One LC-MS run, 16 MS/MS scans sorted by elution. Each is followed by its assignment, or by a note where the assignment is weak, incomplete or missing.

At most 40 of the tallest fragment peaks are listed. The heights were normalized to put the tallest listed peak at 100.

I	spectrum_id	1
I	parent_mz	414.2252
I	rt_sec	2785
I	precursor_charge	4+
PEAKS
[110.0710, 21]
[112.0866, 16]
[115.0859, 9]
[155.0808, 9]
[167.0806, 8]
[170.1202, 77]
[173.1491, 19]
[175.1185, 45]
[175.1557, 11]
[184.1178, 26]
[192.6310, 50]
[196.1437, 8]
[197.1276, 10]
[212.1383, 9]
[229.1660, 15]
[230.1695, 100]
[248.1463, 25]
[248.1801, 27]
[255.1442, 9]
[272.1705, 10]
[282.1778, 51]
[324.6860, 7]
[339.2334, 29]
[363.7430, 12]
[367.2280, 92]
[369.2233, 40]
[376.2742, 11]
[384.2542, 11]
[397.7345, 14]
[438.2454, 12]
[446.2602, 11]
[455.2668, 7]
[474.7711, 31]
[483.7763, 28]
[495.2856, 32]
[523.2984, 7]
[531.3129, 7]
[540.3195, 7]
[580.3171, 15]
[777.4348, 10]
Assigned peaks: 230.1695 -> whole tag, 367.2280 -> b1, 175.1185 -> y1, 369.2233 -> y3, 495.2856 -> b2, 474.7711 -> y9-H3PO4²⁺, 339.2334 -> a1, 184.1178 -> b1²⁺, 248.1463 -> b2²⁺, 110.0710 -> H immonium, 112.0866 -> R-NH3 immonium, 397.7345 -> y7-H3PO4²⁺, 438.2454 -> y4-H3PO4, 446.2602 -> y8-H3PO4²⁺, 272.1705 -> y2, 255.1442 -> y2-NH3, 155.0808 -> internal GP, 324.6860 -> b4-NH3²⁺, 531.3129 -> y10-H3PO4²⁺
Assignment: (+229.16)-HQLGPSLRS(+79.97)PPR, probability 0.95; else (+229.16)-HQLGPS(+79.97)LRSPPR, probability 0.05
The doubt is over which residue is modified.

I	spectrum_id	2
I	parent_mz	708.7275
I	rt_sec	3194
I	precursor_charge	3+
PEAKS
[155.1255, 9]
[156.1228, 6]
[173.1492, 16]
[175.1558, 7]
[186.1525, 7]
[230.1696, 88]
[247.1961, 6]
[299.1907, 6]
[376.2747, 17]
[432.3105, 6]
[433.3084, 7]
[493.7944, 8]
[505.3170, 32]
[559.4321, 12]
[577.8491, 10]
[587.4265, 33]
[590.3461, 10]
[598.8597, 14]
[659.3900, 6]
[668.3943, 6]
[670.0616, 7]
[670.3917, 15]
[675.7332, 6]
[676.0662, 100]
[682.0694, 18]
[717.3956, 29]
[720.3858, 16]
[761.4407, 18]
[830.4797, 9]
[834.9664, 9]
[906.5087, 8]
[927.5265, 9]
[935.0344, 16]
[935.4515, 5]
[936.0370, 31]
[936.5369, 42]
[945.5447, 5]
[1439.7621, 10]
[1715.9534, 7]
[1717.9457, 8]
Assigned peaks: 676.0662 -> p-H3PO4³⁺, 230.1696 -> whole tag, 587.4265 -> b1, 505.3170 -> y2, 717.3956 -> y4, 761.4407 -> b10-H3PO4²⁺, 376.2747 -> y1, 720.3858 -> y11-H3PO4²⁺, 598.8597 -> b7-H3PO4²⁺, 559.4321 -> a1, 1439.7621 -> y11-H3PO4, 830.4797 -> y5, 493.7944 -> y6²⁺
Assignment: (+229.16)-K(+229.16)PS(+79.97)ASERLPDEK(+229.16), probability 0.50; else (+229.16)-K(+229.16)PSAS(+79.97)ERLPDEK(+229.16), probability 0.45
The doubt is over which residue is modified.

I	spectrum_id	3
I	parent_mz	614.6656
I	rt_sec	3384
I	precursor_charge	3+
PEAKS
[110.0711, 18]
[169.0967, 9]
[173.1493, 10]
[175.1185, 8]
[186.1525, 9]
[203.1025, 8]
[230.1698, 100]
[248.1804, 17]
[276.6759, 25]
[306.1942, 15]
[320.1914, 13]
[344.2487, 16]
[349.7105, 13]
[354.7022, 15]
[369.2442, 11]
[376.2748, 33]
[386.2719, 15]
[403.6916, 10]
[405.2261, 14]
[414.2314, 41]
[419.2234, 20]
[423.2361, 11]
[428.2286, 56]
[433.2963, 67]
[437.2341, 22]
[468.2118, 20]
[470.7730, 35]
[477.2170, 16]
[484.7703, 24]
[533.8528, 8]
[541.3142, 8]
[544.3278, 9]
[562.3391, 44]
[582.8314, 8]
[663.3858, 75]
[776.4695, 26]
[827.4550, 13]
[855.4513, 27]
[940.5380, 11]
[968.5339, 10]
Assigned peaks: 230.1698 -> whole tag, 663.3858 -> y4, 433.2963 -> y2, 428.2286 -> b6-H3PO4²⁺, 562.3391 -> y3, 376.2748 -> y1, 855.4513 -> b6-H3PO4, 776.4695 -> y5, 276.6759 -> b3-H3PO4²⁺, 484.7703 -> b7-H3PO4²⁺, 468.2118 -> b6-H2O²⁺, 477.2170 -> b6²⁺, 386.2719 -> b1, 320.1914 -> b4-H3PO4²⁺, 968.5339 -> b7-H3PO4, 403.6916 -> b5-H2O²⁺, 544.3278 -> y3-H2O, 541.3142 -> b8-H3PO4²⁺
Assignment: (+229.16)-RPS(+79.97)SSEIITEGK(+229.16), probability 0.85; else (+229.16)-RPSS(+79.97)SEIITEGK(+229.16), probability 0.10
The doubt is over which residue is modified.

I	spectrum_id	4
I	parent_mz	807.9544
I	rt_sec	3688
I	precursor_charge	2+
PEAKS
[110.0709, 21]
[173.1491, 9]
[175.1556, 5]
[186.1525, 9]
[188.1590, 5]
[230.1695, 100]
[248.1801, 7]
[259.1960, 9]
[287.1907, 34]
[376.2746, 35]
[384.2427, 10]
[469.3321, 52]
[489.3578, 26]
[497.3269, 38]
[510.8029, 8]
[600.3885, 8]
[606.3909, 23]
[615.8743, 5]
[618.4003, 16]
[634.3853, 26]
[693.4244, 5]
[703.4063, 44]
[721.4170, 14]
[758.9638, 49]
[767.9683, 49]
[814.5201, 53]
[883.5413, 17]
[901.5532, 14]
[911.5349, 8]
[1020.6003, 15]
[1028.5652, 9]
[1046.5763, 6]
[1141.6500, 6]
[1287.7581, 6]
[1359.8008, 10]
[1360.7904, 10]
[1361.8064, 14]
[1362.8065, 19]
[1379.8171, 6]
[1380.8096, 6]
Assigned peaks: 230.1695 -> whole tag, 814.5201 -> y5, 469.3321 -> a3, 758.9638 -> p-H3PO4²⁺, 703.4063 -> b5-H3PO4, 497.3269 -> b3, 376.2746 -> y1, 287.1907 -> b1, 634.3853 -> b4, 489.3578 -> y2, 606.3909 -> a4, 110.0709 -> H immonium, 883.5413 -> y6-H3PO4, 618.4003 -> y3, 1020.6003 -> y7-H3PO4, 384.2427 -> b2, 1028.5652 -> b8-H3PO4, 259.1960 -> a1, 510.8029 -> y7-H3PO4²⁺, 600.3885 -> y3-H2O, 1141.6500 -> b9-H3PO4, 615.8743 -> y9-H3PO4²⁺
Assignment: (+229.16)-GPIHS(+79.97)PVELK(+229.16), probability 0.99

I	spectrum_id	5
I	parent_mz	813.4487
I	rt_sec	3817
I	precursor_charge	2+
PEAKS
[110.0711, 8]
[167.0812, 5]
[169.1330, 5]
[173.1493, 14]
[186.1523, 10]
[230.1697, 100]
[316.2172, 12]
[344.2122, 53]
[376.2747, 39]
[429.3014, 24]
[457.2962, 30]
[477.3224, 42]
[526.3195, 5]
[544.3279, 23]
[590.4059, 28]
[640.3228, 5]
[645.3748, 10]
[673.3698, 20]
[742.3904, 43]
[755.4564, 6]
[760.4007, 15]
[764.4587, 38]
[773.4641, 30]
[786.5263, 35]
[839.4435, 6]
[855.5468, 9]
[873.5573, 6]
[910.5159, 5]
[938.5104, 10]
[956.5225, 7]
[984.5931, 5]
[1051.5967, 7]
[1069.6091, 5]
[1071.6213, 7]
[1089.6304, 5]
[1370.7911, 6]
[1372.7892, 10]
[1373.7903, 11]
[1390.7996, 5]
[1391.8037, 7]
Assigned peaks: 230.1697 -> whole tag, 344.2122 -> b1, 742.3904 -> b5-H3PO4, 477.3224 -> y2, 376.2747 -> y1, 764.4587 -> p-H3PO4²⁺, 786.5263 -> y5, 457.2962 -> b2, 590.4059 -> y3, 429.3014 -> a2, 544.3279 -> b3, 673.3698 -> b4, 316.2172 -> a1, 645.3748 -> a4, 938.5104 -> b7-H3PO4, 855.5468 -> y6-H3PO4, 1071.6213 -> y8-H3PO4, 1051.5967 -> b8-H3PO4, 839.4435 -> b6-H3PO4, 984.5931 -> y7-H3PO4, 526.3195 -> b3-H2O
Assignment: (+229.16)-NLSES(+79.97)PVITK(+229.16), probability 0.99

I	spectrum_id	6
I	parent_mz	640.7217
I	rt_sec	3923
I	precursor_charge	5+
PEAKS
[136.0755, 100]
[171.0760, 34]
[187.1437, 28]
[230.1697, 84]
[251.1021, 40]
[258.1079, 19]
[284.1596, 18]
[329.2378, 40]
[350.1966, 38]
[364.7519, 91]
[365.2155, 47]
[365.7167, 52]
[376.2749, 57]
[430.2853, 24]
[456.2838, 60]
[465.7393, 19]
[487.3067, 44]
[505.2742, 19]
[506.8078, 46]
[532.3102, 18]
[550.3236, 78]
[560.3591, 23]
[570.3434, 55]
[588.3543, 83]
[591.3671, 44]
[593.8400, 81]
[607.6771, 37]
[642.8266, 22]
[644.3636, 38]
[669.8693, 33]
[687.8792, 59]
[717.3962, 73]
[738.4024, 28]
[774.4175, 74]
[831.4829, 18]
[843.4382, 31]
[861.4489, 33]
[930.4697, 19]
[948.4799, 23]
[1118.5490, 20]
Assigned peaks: 136.0755 -> Y immonium, 364.7519 -> y4²⁺, 230.1697 -> whole tag, 588.3543 -> b4, 593.8400 -> y10-H3PO4²⁺, 550.3236 -> y9-H3PO4²⁺, 774.4175 -> b6, 717.3962 -> b5, 456.2838 -> y7-H3PO4²⁺, 687.8792 -> y12-H3PO4²⁺, 376.2749 -> y1, 570.3434 -> b4-H2O, 506.8078 -> y8-H3PO4²⁺, 487.3067 -> b3, 329.2378 -> b1, 644.3636 -> y11-H3PO4²⁺, 861.4489 -> b7, 843.4382 -> b7-H2O, 738.4024 -> y13-H3PO4²⁺, 430.2853 -> b2, 948.4799 -> b8, 560.3591 -> a4, 642.8266 -> y10²⁺, 1118.5490 -> b10-H2O, 930.4697 -> b8-H2O, 505.2742 -> y7²⁺
Assignment: (+229.16)-VTGTEGSSSTLVDYTSTSSTGGS(+79.97)PVRK(+229.16), probability 0.95

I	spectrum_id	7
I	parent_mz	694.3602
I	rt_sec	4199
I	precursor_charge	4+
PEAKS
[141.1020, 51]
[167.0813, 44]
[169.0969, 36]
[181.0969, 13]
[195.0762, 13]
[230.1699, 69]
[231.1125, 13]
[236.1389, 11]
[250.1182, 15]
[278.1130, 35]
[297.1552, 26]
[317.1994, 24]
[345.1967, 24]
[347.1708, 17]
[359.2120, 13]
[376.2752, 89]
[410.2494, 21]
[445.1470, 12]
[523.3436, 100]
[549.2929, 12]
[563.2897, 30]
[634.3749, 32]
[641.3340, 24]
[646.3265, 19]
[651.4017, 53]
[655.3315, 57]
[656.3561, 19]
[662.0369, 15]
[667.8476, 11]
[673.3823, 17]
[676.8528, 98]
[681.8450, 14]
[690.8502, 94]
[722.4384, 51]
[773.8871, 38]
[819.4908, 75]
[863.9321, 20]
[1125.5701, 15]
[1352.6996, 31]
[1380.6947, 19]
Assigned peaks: 523.3436 -> y2, 690.8502 -> b11²⁺, 376.2752 -> y1, 819.4908 -> y5, 230.1699 -> whole tag, 655.3315 -> b10²⁺, 651.4017 -> y3, 722.4384 -> y4, 141.1020 -> internal AP-CO, 773.8871 -> b13-H3PO4²⁺, 169.0969 -> internal AP, 634.3749 -> y3-NH3, 1352.6996 -> a11, 563.2897 -> b8²⁺, 297.1552 -> internal PAQ, 410.2494 -> y5²⁺, 656.3561 -> b4-NH3, 1380.6947 -> b11, 646.3265 -> b10-H2O²⁺, 673.3823 -> b4, 347.1708 -> internal AQF, 1125.5701 -> b8, 681.8450 -> b11-H2O²⁺, 359.2120 -> b1
Assignment: (+229.16)-EASRPPEEPSAPS(+79.97)PTLPAQFK(+229.16), probability 0.95

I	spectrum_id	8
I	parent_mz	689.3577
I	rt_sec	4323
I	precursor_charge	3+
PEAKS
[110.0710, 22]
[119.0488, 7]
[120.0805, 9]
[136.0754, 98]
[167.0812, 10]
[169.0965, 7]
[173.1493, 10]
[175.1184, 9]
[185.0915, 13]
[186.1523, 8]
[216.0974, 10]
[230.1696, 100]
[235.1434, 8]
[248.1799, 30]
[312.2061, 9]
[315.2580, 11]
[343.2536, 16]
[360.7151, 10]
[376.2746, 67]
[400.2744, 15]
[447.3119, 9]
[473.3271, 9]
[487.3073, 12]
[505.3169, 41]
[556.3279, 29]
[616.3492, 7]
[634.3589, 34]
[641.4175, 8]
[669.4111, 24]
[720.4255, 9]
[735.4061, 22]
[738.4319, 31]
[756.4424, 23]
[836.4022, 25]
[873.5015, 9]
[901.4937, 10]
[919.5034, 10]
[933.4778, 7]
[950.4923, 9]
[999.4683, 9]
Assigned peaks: 230.1696 -> whole tag, 136.0754 -> Y immonium, 376.2746 -> y1, 505.3169 -> y2, 634.3589 -> y3, 556.3279 -> b4-H3PO4, 836.4022 -> b6-H2O, 669.4111 -> b5-H3PO4, 756.4424 -> b6-H3PO4, 735.4061 -> y4, 343.2536 -> b1, 400.2744 -> b2, 487.3073 -> b3, 315.2580 -> a1, 216.0974 -> internal NT, 919.5034 -> b7-H3PO4, 950.4923 -> y6, 999.4683 -> b7-H2O, 933.4778 -> y6-NH3, 616.3492 -> y3-H2O
Assignment: (+229.16)-IGSS(+79.97)LSYVNTTEEK(+229.16), probability 0.70; else (+229.16)-IGS(+79.97)SLSYVNTTEEK(+229.16), probability 0.20
The doubt is over which residue is modified.

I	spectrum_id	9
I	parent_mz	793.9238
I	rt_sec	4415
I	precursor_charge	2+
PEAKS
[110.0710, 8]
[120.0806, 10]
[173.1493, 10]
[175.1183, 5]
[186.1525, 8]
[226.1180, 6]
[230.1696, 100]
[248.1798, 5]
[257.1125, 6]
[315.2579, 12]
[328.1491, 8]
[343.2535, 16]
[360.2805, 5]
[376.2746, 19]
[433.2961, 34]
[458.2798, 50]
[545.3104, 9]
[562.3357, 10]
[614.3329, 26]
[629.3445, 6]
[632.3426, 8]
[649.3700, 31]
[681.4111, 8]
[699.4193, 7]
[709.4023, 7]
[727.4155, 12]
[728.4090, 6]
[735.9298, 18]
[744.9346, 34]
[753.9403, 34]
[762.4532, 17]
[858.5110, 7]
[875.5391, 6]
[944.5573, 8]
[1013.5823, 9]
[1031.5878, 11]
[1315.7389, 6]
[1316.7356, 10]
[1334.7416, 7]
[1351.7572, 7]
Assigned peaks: 230.1696 -> whole tag, 458.2798 -> b2, 744.9346 -> p-H3PO4²⁺, 433.2961 -> y2, 649.3700 -> y4, 614.3329 -> b4-H3PO4, 376.2746 -> y1, 762.4532 -> y5, 343.2535 -> b1, 315.2579 -> a1, 727.4155 -> b5-H3PO4, 1031.5878 -> y8-H3PO4, 562.3357 -> y3, 545.3104 -> b3, 632.3426 -> y4-NH3, 944.5573 -> y7-H3PO4, 858.5110 -> y6-NH3, 875.5391 -> y6
Assignment: (+229.16)-LDSS(+79.97)IISEGK(+229.16), probability 0.99

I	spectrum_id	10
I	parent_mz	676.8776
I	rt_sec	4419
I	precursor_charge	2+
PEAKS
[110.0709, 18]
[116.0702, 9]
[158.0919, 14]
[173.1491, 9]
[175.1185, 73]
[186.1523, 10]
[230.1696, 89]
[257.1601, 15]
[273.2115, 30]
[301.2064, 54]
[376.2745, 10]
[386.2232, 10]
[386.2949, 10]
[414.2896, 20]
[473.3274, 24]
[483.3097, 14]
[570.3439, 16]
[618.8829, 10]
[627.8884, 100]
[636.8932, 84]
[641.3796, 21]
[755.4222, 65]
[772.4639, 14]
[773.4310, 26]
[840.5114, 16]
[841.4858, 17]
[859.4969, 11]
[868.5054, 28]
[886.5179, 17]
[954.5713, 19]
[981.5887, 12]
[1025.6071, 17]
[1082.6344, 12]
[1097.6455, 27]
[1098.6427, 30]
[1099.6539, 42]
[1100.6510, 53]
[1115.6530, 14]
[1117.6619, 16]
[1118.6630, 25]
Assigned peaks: 627.8884 -> p-H3PO4²⁺, 230.1696 -> whole tag, 175.1185 -> y1, 755.4222 -> b6-H3PO4, 301.2064 -> b1, 273.2115 -> a1, 868.5054 -> b7-H3PO4, 641.3796 -> b5-H3PO4, 414.2896 -> b2, 954.5713 -> y9-H3PO4, 841.4858 -> y8-H3PO4, 570.3439 -> b4-H3PO4, 257.1601 -> y2-NH3, 772.4639 -> y7, 483.3097 -> b3-H3PO4, 158.0919 -> y1-NH3, 981.5887 -> b8-H3PO4, 386.2949 -> a2
Assignment: (+229.16)-AIS(+79.97)SANLLVR, probability 0.98

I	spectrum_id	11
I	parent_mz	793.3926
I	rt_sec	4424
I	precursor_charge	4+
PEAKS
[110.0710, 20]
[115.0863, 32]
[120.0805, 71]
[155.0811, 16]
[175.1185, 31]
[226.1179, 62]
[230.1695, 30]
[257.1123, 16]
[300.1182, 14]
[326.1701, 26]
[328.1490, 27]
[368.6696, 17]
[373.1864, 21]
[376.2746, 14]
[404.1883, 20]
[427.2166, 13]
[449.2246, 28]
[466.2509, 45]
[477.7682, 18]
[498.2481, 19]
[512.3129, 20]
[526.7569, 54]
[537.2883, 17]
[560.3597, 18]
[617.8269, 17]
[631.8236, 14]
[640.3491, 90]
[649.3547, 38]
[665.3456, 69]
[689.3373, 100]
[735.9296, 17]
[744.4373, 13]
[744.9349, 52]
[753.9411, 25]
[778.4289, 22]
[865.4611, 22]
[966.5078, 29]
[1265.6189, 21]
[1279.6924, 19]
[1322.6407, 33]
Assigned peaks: 689.3373 -> b12²⁺, 640.3491 -> b12-H3PO4²⁺, 120.0805 -> F immonium, 665.3456 -> y7, 226.1179 -> internal PQ, 526.7569 -> b9²⁺, 466.2509 -> y4, 1322.6407 -> y14, 175.1185 -> y1, 230.1695 -> whole tag, 966.5078 -> y10, 449.2246 -> y4-NH3, 326.1701 -> internal PLD, 865.4611 -> y9, 778.4289 -> y8, 373.1864 -> internal PQF, 1265.6189 -> y13, 404.1883 -> b6-H2O²⁺, 110.0710 -> H immonium, 512.3129 -> b3-H2O, 1279.6924 -> b12-H3PO4, 498.2481 -> b8²⁺, 477.7682 -> b9-H3PO4²⁺, 537.2883 -> y5, 368.6696 -> b5-H2O²⁺, 155.0811 -> internal GP, 631.8236 -> b11²⁺, 300.1182 -> internal PSD
Assignment: (+229.16)-RGSGS(+79.97)ALGGPLDPQFVGPSDTSLGAAPGHR, probability 0.50; else (+229.16)-RGS(+79.97)GSALGGPLDPQFVGPSDTSLGAAPGHR, probability 0.35
The doubt is over which residue is modified.

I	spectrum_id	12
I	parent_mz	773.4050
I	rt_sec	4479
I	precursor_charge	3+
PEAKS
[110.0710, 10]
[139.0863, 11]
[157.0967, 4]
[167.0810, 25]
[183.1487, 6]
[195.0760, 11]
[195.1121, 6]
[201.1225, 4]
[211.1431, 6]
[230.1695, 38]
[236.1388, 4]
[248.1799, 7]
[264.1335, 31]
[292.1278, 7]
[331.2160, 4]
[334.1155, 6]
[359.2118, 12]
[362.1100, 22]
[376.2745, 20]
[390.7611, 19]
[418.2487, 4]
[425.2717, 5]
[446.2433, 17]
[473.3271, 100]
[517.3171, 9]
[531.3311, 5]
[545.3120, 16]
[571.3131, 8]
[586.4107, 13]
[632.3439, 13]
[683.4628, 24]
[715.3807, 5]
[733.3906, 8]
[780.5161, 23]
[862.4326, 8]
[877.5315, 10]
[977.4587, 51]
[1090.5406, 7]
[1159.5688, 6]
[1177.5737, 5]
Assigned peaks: 473.3271 -> y2, 977.4587 -> b7, 230.1695 -> whole tag, 683.4628 -> y4, 780.5161 -> y5, 362.1100 -> internal PPS(+79.97), 376.2745 -> y1, 390.7611 -> y5²⁺, 446.2433 -> b2, 545.3120 -> b3, 632.3439 -> b4, 586.4107 -> y3, 359.2118 -> b1, 517.3171 -> a3, 862.4326 -> b6, 571.3131 -> y8²⁺, 733.3906 -> b5, 1090.5406 -> b8, 1159.5688 -> b9-H2O, 183.1487 -> internal PL-CO, 211.1431 -> internal PL, 195.1121 -> internal PP, 425.2717 -> y6-H3PO4²⁺, 715.3807 -> b5-H2O, 1177.5737 -> b9, 331.2160 -> a1, 201.1225 -> internal LS, 418.2487 -> a2
Assignment: (+229.16)-ESVSTEDLSPPS(+79.97)PPLPK(+229.16), probability 0.98

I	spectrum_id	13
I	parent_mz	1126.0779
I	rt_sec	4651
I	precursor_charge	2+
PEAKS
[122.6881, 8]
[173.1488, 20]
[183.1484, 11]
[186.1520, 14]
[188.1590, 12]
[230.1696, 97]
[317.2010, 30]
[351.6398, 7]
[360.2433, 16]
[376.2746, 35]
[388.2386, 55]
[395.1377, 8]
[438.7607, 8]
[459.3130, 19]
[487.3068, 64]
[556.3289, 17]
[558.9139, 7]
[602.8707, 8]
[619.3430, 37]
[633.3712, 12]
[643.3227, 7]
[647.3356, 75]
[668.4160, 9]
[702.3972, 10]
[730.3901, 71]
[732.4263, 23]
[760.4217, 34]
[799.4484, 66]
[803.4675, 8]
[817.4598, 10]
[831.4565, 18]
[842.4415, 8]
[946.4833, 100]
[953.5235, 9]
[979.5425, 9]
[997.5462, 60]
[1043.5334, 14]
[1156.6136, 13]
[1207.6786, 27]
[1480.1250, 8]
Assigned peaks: 946.4833 -> b7, 230.1696 -> whole tag, 647.3356 -> b4, 799.4484 -> y5-H3PO4, 487.3068 -> b3, 997.5462 -> y7-H3PO4, 388.2386 -> b2, 619.3430 -> a4, 376.2746 -> y1, 760.4217 -> b5, 317.2010 -> b1, 1207.6786 -> y9-H3PO4, 732.4263 -> a5, 459.3130 -> a3, 831.4565 -> b6, 360.2433 -> a2, 1043.5334 -> b8, 1156.6136 -> b9, 633.3712 -> y3, 702.3972 -> y4-H3PO4, 803.4675 -> a6
Assignment: (+229.16)-SAVC(+57.02)IADPLPTPS(+79.97)QEK(+229.16), probability 0.75; else (+229.16)-SAVC(+57.02)IADPLPT(+79.97)PSQEK(+229.16), probability 0.25
The doubt is over which residue is modified.

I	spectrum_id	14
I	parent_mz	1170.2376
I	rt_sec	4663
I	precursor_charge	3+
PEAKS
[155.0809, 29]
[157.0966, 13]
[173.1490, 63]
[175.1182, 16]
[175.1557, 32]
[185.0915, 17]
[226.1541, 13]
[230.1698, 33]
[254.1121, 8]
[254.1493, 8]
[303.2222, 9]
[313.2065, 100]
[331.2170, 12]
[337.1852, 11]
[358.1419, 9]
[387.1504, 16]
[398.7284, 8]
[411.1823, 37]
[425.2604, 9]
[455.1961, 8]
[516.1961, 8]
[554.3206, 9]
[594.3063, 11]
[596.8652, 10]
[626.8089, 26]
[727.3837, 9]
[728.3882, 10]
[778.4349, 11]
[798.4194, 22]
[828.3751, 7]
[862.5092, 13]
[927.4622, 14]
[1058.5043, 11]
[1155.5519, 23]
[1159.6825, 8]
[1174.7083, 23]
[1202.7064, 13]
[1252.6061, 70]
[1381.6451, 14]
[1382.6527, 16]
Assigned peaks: 1252.6061 -> y11, 411.1823 -> b1, 230.1698 -> whole tag, 626.8089 -> y11²⁺, 1155.5519 -> y10, 798.4194 -> y7, 387.1504 -> internal PSSD, 1382.6527 -> b24-H2O²⁺, 175.1182 -> y1, 927.4622 -> y8, 1381.6451 -> y12, 1202.7064 -> b9-H3PO4, 594.3063 -> b8²⁺, 1058.5043 -> y9, 778.4349 -> b5-H3PO4, 727.3837 -> y6, 358.1419 -> internal PME, 425.2604 -> y3, 455.1961 -> internal EPPM, 516.1961 -> internal PSSDE, 254.1493 -> internal PGV
Assignment: (+229.16)-T(+79.97)PPRDLPTIPGVTSPSSDEPPMEASQSHLR, probability 0.70; else (+229.16)-TPPRDLPTIPGVTS(+79.97)PSSDEPPMEASQSHLR, probability 0.05
The doubt is over which residue is modified.

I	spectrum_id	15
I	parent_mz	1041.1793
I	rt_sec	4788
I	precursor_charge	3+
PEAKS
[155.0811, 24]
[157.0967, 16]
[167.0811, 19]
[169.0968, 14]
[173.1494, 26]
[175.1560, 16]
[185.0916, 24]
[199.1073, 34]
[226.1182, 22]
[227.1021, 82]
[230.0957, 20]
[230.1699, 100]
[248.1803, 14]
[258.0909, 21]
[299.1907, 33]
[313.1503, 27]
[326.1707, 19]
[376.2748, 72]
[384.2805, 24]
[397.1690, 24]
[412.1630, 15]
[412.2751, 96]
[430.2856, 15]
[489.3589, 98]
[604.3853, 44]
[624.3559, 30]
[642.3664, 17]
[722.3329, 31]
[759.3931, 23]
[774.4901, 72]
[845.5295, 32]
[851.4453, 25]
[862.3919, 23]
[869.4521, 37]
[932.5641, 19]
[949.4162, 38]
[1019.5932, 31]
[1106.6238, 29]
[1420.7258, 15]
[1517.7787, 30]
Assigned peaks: 230.1699 -> whole tag, 489.3589 -> y2, 412.2751 -> b2-H3PO4, 227.1021 -> internal PE, 774.4901 -> y5, 376.2748 -> y1, 604.3853 -> y3, 949.4162 -> b7-H2O, 869.4521 -> b7-H3PO4, 199.1073 -> internal PE-CO, 845.5295 -> y6, 722.3329 -> b4, 1019.5932 -> y8, 624.3559 -> b4-H3PO4, 1517.7787 -> y13, 1106.6238 -> y9, 313.1503 -> internal SPAG, 155.0811 -> internal PG, 185.0916 -> internal SP, 397.1690 -> b1, 759.3931 -> y13²⁺, 862.3919 -> b6-H2O, 226.1182 -> internal PAG, 258.0909 -> internal PC(+57.02), 230.0957 -> internal PC(+57.02)-CO, 932.5641 -> y7, 167.0811 -> internal SP-H2O, 326.1707 -> internal LPD, 157.0967 -> internal SP-CO, 412.1630 -> internal PGPC(+57.02), 1420.7258 -> y12, 169.0968 -> internal PA
Assignment: (+229.16)-S(+79.97)LPDSASPAGSPEVPGPC(+57.02)SSSAGLDLK(+229.16), probability 0.95

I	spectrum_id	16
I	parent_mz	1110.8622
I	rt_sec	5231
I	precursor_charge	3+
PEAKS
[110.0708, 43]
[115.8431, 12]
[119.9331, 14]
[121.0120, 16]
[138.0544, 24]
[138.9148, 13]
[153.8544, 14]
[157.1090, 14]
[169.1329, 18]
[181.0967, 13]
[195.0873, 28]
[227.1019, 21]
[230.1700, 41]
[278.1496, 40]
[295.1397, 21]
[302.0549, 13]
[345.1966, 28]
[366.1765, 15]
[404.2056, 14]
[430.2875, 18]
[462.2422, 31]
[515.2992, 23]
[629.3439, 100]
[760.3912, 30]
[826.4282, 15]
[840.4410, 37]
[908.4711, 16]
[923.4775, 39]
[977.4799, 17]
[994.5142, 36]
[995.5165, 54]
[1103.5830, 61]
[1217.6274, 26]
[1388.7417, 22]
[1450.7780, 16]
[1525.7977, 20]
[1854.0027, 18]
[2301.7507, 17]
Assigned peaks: 629.3439 -> b4, 1103.5830 -> y10, 110.0708 -> H immonium, 230.1700 -> whole tag, 923.4775 -> b7-H3PO4, 840.4410 -> b6, 994.5142 -> b8-H3PO4, 760.3912 -> y7, 195.0873 -> internal HG, 345.1966 -> b1, 1217.6274 -> y11, 515.2992 -> b3, 227.1019 -> internal PE, 430.2875 -> a2, 157.1090 -> y1-H2O
Assignment: (+229.16)-DLGNPNT(+79.97)APPT(+79.97)PELHGINPVFLSSNPSR, probability 0.90

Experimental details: The sample material stems from Homo sapiens. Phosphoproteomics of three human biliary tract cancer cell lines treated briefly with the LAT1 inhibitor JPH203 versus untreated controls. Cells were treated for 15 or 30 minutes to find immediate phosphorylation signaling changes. Digest: trypsin. MS/MS acquired on Q Exactive.